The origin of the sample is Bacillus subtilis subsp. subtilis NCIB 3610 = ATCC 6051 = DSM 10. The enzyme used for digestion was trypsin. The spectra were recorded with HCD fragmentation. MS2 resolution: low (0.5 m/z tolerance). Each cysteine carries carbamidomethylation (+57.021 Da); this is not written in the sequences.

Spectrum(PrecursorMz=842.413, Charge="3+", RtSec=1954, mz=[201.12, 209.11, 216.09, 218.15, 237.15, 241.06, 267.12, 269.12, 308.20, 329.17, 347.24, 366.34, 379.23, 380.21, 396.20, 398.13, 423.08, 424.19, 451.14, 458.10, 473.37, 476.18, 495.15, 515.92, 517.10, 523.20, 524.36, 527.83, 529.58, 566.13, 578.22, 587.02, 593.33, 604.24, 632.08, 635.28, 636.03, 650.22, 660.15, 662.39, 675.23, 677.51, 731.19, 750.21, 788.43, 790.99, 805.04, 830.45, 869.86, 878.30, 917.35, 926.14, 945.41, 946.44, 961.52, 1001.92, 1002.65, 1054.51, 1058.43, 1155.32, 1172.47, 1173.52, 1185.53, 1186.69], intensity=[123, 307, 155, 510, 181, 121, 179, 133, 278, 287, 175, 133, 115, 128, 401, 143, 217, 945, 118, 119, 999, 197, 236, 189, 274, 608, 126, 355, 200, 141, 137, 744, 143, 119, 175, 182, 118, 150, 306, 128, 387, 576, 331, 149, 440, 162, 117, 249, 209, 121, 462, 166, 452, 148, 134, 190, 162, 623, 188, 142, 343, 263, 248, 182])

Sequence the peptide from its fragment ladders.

The uncharged mass of the precursor at m/z 842.413 (3+) is 2524.217 Da.

The y-ion series, read from the C-terminus, with a start of 19.018 (water plus a proton):
y2 218.15: +199.13 = possibly A + K/Q
y3 347.24: +129.09 = E
y4 476.18: +128.94 = E
y5 604.24: +128.06 = K/Q
y6 675.23: +70.99 = A
y7 788.43: +113.20 = L/I
y8 917.35: +128.92 = E
y9 1054.51: +137.16 = H
y10 1185.53: +131.02 = M
From the last y ion up to MH+: 1339.69 = an unassigned stretch

b series | from N-terminus | start H+ (1.007):
b2 216.09: +215.08 = possibly K/Q + S, or N + T
b4 424.19: +208.10 = possibly A + H
b5 523.20: +99.01 = V
b6 660.15: +136.95 = H
b7 731.19: +71.04 = A
b8 830.45: +99.26 = V
b9 945.41: +114.96 = D
b10 1058.43: +113.02 = L/I
b11 1172.47: +114.04 = N

Given the precursor mass, the b ion at 1172.47 and the y ion at 1185.53 break bonds that are 168.23 apart: possibly A + P

So far the sequence reads [215.08 Da][208.10 Da]VHAVDLN[168.23 Da]MHELA(K/Q)EE[199.13 Da], with masses in place of the unread parts. L = Leu or Ile.

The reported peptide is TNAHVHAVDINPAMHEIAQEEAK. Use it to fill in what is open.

215.08 = TN (calculated 215.091)
208.10 = AH (calculated 208.096)
168.23 = PA (calculated 168.090)
199.13 = AK (calculated 199.132)
Peptide mass: 2524.213 Da (calculated).

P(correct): 99%
Ions assigned: 201.12 y2-NH3 | 216.09 b2 | 218.15 y2 | 269.12 b3-H2O | 329.17 y3-H2O | 347.24 y3 | 366.34 b7^2 | 396.20 a4 | 424.19 b4 | 473.37 b9^2 | 476.18 y4 | 523.20 b5 | 524.36 b5 13C | 527.83 y14^3 or y9^2 | 566.13 y15^3 | 587.02 b11^2 | 604.24 y5 | 635.28 b12^2 | 660.15 b6 | 675.23 y6 | 677.51 y12^2 | 731.19 b7 | 788.43 y7 | 790.99 y14^2 | 805.04 b15^2 | 830.45 b8 | 869.86 b16^2 | 917.35 y8 | 926.14 b17^2 | 945.41 b9 | 946.44 b9 13C | 961.52 b18^2 | 1001.92 y18^2 | 1054.51 y9 | 1058.43 b10 | 1172.47 b11 | 1173.52 b11 13C | 1185.53 y10 | 1186.69 y10 13C